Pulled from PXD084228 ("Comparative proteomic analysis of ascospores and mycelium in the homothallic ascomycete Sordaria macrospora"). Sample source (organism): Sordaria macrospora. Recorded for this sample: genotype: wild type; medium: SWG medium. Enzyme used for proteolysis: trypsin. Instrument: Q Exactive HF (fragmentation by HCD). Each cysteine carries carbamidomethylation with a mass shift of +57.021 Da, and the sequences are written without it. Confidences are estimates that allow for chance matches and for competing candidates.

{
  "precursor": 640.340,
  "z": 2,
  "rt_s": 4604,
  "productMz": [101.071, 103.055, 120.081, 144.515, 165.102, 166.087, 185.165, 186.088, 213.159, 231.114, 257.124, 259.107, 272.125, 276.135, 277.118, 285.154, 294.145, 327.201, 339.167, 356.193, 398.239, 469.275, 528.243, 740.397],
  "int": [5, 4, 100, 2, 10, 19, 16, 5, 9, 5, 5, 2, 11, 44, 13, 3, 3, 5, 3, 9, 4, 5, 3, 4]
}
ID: LVNAAVDGVFQF (almost certain, 99%)
PTMs: none | Calculated mass: 1278.6608 Da | Explained intensity: 90% | Backbone bonds with an ion: 7 of 11 | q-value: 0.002 | Protein's organism: Sordaria macrospora | Precursor neutral mass: 1278.665 Da | Cleavage: one end was not made by the enzyme
Fragment annotation: 166.087 y1 | 294.145 y2 | 213.159 b2 | 327.201 b3 | 398.239 b4 | 469.275 b5 | 740.397 b8 | 276.135 y2-18 | 277.118 y2-17 | 185.165 a2 | 186.088 internal NA | 257.124 internal NAA | 272.125 internal VDG | 285.154 internal VNA | 356.193 internal VNAA | 101.071 imm. Q | 120.081 imm. F